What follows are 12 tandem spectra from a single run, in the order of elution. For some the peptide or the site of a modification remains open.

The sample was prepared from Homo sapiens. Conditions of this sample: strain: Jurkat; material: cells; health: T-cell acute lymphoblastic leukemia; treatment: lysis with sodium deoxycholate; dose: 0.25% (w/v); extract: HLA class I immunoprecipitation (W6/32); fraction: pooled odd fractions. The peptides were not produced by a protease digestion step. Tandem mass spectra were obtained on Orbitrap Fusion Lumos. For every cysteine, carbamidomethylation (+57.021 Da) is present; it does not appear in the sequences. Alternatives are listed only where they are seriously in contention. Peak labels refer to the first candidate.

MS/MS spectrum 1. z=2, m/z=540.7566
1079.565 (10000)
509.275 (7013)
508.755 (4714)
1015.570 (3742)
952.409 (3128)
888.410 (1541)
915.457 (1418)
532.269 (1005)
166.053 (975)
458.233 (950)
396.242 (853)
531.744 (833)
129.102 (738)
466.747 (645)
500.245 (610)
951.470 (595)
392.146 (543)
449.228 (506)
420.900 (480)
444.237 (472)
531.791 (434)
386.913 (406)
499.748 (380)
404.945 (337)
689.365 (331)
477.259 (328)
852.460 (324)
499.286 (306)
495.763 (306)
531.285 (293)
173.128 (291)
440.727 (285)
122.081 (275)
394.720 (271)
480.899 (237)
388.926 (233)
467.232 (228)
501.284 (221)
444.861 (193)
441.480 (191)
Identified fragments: none made
Best candidate: no confident match

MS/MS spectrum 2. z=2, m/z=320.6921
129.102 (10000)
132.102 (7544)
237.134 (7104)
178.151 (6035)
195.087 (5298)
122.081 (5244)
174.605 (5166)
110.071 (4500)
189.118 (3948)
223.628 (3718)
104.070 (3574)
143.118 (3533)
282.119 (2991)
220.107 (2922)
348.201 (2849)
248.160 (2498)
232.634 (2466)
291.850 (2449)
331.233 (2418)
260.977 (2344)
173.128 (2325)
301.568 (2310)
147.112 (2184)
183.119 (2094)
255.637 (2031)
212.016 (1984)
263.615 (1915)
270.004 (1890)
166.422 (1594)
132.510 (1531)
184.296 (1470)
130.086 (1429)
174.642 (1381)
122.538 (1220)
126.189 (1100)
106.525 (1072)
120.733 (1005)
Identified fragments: none made
Best candidate: unassigned

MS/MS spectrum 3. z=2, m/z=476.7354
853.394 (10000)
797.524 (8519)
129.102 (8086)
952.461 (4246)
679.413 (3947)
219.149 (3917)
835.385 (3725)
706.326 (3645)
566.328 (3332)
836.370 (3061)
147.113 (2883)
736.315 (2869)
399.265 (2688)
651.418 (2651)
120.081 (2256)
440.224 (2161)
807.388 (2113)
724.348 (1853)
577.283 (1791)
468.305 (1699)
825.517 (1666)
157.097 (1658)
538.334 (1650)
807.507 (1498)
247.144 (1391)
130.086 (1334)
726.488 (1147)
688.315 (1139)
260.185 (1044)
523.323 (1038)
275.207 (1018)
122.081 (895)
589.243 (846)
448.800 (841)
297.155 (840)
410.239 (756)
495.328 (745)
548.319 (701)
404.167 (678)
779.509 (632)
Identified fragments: {"120.081": "immonium F", "219.149": "a2", "247.144": "b2", "404.167": "int. EHH", "440.224": "y4", "577.283": "y5", "688.315": "y6-18", "706.326": "y6", "807.388": "a7", "835.385": "b7", "836.370": "y7-17", "853.394": "y7", "952.461": "precursor"}
Best candidate: VFEHHGQV (confidence 98%)
Molecular formula: C43H61N13O12
Theoretical neutral mass: 951.4563 Da
Error: -0.0 ppm
Intensity explained: 41%
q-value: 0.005

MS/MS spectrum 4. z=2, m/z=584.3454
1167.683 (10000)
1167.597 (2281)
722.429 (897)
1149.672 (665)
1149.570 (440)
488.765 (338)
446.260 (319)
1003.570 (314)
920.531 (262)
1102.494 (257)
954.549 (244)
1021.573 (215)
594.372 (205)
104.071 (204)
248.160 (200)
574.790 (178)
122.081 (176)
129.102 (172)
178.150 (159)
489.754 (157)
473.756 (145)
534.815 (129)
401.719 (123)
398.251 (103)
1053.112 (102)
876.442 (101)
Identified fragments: {"129.102": "y1-18", "248.160": "y2", "398.251": "b3", "446.260": "y4", "594.372": "b5", "722.429": "b6", "920.531": "b8", "1003.570": "b9-18", "1021.573": "b9", "1167.683": "precursor"}
Best candidate: RLQPVQPTTK (confidence 90%)
Molecular formula: C51H90N16O15
Theoretical neutral mass: 1166.6772 Da
Error: -0.8 ppm
Intensity explained: 69%
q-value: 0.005
Protein match: Zinc finger SWIM domain-containing protein 3 (ZSWIM3, Q96MP5)

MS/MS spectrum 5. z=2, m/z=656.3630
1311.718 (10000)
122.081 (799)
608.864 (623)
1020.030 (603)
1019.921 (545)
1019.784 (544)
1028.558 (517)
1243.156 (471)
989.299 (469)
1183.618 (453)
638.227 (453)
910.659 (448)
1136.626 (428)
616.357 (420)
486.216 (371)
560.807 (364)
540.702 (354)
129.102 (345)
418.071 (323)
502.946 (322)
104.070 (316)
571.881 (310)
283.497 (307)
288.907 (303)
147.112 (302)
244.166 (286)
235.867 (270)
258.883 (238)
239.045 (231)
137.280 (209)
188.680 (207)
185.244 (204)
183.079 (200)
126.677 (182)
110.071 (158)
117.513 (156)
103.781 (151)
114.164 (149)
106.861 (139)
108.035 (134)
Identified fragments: none made
Best candidate: no reliable match

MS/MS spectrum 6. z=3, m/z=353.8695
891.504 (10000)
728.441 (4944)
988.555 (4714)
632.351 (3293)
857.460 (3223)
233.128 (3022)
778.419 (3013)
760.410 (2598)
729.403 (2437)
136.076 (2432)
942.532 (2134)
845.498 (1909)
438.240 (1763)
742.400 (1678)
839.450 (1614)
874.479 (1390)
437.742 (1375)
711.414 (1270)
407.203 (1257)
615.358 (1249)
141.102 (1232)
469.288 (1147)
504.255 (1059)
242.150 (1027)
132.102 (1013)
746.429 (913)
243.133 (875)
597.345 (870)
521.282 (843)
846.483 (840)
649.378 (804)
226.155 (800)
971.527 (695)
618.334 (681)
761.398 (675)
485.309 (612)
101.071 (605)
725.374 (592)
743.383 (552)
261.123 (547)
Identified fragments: none made
Best candidate: unassigned

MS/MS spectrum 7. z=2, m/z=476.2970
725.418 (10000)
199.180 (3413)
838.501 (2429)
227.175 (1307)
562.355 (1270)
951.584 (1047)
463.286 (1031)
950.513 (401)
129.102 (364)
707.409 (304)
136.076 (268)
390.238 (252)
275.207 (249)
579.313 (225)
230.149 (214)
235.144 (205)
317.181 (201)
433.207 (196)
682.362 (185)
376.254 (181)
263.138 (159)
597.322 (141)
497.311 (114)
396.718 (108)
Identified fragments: {"129.102": "y1-18", "136.076": "immonium Y", "199.180": "a2", "227.175": "b2", "230.149": "y2-18", "376.254": "y3", "390.238": "b3", "562.355": "y5", "707.409": "y6-18", "725.418": "y6", "838.501": "y7", "951.584": "precursor"}
Best candidate: IIYSVKTK (confidence 90%)
Molecular formula: C45H78N10O12
Theoretical neutral mass: 950.5801 Da
Error: -0.7 ppm
Intensity explained: 87%
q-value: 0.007
Protein match: Olfactory receptor 51I1 (OR51I1, Q9H343)

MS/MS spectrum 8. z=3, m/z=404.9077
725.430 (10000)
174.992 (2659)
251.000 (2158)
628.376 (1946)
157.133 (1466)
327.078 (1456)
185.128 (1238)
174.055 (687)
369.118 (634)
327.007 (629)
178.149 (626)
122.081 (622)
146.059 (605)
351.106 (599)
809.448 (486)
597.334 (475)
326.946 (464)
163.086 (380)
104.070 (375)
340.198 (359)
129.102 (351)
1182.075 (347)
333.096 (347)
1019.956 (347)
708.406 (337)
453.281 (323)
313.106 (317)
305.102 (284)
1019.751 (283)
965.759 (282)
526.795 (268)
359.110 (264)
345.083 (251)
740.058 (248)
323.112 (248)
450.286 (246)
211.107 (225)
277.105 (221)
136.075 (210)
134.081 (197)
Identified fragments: none made
Best candidate: unidentified

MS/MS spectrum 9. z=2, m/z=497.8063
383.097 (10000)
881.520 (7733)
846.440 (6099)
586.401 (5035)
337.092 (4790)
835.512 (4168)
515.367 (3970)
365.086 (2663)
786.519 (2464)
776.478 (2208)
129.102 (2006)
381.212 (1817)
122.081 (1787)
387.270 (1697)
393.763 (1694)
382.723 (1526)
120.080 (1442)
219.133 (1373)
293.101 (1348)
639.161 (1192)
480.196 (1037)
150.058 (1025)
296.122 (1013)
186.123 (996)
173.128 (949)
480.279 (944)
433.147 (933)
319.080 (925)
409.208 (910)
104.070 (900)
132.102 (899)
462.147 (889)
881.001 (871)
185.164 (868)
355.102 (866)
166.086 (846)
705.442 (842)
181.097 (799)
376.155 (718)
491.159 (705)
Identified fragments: {"132.102": "y1", "181.097": "a2", "296.122": "b3", "381.212": "a4", "382.723": "b7^2", "387.270": "y3", "393.763": "y7^2", "409.208": "b4", "515.367": "y4", "586.401": "y5", "786.519": "y7"}
Best candidate: (-17.03)-QPSLAKRVL (confidence 98%)
Molecular formula: C45H79N13O12
Theoretical neutral mass: 993.5971 Da
Error: +0.9 ppm
Intensity explained: 26%
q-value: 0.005
Protein match: Tastin (TROAP, Q12815)

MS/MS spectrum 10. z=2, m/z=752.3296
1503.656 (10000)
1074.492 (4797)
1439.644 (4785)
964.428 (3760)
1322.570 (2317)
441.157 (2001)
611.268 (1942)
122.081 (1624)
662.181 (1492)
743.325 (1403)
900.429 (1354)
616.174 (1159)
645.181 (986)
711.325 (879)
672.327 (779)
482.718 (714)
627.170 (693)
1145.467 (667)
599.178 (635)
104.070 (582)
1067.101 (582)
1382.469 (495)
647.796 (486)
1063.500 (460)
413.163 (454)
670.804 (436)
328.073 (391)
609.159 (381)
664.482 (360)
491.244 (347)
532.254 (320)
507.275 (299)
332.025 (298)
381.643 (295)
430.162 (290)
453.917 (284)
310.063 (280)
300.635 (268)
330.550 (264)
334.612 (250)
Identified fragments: none made
Best candidate: unknown

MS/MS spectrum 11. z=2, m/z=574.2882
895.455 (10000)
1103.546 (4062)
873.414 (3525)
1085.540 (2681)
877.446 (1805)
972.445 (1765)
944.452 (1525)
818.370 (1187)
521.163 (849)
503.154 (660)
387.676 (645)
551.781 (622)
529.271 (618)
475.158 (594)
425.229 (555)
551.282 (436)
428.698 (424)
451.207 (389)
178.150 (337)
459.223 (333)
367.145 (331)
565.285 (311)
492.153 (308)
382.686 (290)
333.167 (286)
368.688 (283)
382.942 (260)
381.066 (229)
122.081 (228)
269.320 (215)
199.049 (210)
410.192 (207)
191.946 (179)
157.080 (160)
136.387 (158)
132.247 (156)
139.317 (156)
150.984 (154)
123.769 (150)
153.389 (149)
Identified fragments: none made
Best candidate: no reliable match

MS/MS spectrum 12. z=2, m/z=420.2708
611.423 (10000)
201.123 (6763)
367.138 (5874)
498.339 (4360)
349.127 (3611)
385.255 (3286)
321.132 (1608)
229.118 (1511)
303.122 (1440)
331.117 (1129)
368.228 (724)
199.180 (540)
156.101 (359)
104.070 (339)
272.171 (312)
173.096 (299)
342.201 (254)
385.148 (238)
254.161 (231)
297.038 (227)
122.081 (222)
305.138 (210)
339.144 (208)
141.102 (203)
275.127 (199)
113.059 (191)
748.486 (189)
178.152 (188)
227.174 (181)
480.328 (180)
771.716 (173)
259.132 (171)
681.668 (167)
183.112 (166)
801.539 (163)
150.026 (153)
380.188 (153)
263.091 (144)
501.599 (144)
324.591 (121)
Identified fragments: {"199.180": "int. LL-28", "201.123": "a2", "227.174": "int. LL", "229.118": "b2", "254.161": "y2-18", "272.171": "y2", "342.201": "b3", "368.228": "y3-17", "385.255": "y3", "480.328": "y4-18", "498.339": "y4", "611.423": "y5"}
Best candidate: VELLIRP (confidence 75%)